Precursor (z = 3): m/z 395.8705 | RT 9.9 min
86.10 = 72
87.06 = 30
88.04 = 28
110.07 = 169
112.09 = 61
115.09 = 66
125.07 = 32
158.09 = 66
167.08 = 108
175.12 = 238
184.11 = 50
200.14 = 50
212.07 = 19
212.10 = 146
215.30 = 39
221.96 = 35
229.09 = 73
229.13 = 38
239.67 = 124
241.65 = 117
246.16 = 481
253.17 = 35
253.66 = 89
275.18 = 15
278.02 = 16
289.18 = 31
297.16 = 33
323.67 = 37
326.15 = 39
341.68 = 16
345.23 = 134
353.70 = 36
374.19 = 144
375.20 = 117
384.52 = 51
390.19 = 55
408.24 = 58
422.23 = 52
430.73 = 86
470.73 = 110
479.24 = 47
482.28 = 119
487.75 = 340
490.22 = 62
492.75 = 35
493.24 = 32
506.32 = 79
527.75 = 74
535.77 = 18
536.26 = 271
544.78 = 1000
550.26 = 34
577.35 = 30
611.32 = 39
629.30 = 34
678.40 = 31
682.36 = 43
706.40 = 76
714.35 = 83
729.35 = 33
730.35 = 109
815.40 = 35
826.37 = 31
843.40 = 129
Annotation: Imm-L/I (86.10), Imm-N (87.06), Imm-D (88.04), Imm-R-NH3 (112.09), y1-NH3 (158.09), y1 (175.12), a2 (184.11), b2 (212.10), int. NN (229.09), y2-NH3 (229.13), y2 (246.16), y5^2 (323.67), b3 (326.15), y6^2 (374.19), y3 (375.20), prec-NH3^3 (390.19), y7^2 (430.73), b8^2 (470.73), y8-NH3^2 (479.24), y8^2 (487.75), y4 (490.22), y9-H2O^2 (535.77), y9-NH3^2 (536.26), y9^2 (544.78), y5-NH3 (629.30), y6-NH3 (730.35)
Hits: {"PNNLTRDEAR": 0.99}
Mods: none | Molecular formula: C47H80N18O18 | Calculated monoisotopic mass: 1184.5898 Da | Explained intensity: 63% | Cleavages seen: 9 of 9 | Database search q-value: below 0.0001 | Order taken from the database: none
Likely co-fragmented peptide: LRVHAEHVAR/3 at m/z 396.56, with y3 (345.23), y4 (482.28), b4 (506.32), b5 (577.35), y5 (611.32), y6 (682.36), b6 (706.40)

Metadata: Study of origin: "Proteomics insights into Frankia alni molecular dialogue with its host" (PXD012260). The material is from Frankia alni ACN14a. Proteomic profiling of the nitrogen-fixing actinobacterium Frankia alni ACN14a to define proteins involved in its molecular dialogue with its actinorhizal plant host. Conditions of this sample: strain: ACN14a. Enzyme used for proteolysis: trypsin. Instrument = Q Exactive.